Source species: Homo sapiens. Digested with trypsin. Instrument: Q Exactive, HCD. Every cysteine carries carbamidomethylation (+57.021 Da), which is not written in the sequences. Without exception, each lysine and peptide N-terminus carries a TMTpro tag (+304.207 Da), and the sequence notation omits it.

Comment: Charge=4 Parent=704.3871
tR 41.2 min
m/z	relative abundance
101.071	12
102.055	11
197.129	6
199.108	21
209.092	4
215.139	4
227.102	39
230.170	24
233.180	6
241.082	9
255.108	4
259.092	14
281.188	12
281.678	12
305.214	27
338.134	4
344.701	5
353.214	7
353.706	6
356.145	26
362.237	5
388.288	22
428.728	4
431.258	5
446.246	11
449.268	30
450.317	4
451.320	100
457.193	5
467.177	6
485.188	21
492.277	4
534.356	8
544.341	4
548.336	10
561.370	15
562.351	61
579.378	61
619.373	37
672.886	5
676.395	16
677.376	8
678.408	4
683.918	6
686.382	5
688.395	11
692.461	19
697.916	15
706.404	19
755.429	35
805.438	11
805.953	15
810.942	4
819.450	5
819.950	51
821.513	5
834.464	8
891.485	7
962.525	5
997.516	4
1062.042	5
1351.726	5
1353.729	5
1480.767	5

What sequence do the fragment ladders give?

Precursor: m/z 704.3871; charge: 4+; neutral mass: 2813.519 Da.

y fragments, read from the C-terminus, starting with one water and one proton (19.018):
y1 451.320: +432.302 = K(+304.21)
y2 579.378: +128.058 = Q
y3 692.461: +113.083 = L/I
y4 821.513: +129.052 = E
Last y ion to MH+: 1993.01 = residues not identified by this step

The b series is read from the N-terminus and starts from a proton (1.007):
b1 362.237: +361.230 = G with the terminal +304.21
b2 449.268: +87.031 = S
b3 562.351: +113.083 = L/I
b4 619.373: +57.022 = G
b5 706.404: +87.031 = S
b6 834.464: +128.060 = Q
b7 891.485: +57.021 = G
b8 962.525: +71.040 = A

Across the two ladders, b 962.525 to the complement of y 821.513: 1031.50 = residues not identified by this step

Together the steps give GSLGSQGA[gap 1031.50]ELQK, with each open stretch written as its mass. L stands for leucine or isoleucine, which have the same mass.

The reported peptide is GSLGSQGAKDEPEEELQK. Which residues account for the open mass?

1031.50 Da is K(+304.21)DEPEE, whose residues add up to 1031.510.
Whole peptide: calculated 2813.523 Da, measured 2813.519.

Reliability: 99%
Peak assignments:
* 101.071 = imm(Q)
* 102.055 = imm(E)
* 199.108 = int EP-CO
* 209.092 = int EP-H2O
* 227.102 = int EP
* 241.082 = int EE-H2O
* 259.092 = int EE
* 281.678 = y2-NH3²⁺
* 305.214 = tag ion
* 338.134 = int EPE-H2O
* 356.145 = int EPE
* 362.237 = b1
* 431.258 = b2-H2O
* 449.268 = b2
* 451.320 = y1
* 485.188 = int EPEE
* 534.356 = a3
* 544.341 = b3-H2O
* 548.336 = int KD
* 561.370 = y2-H2O
* 562.351 = b3
* 579.378 = y2
* 619.373 = b4
* 676.395 = int GAKD
* 677.376 = int KDE
* 678.408 = a5
* 688.395 = b5-H2O
* 692.461 = y3
* 697.916 = b9²⁺
* 706.404 = b5
* 755.429 = b10²⁺
* 810.942 = b11-H2O²⁺
* 819.950 = b11²⁺
* 821.513 = y4
* 834.464 = b6
* 891.485 = b7
* 962.525 = b8
* 997.516 = b14²⁺
* 1062.042 = b15²⁺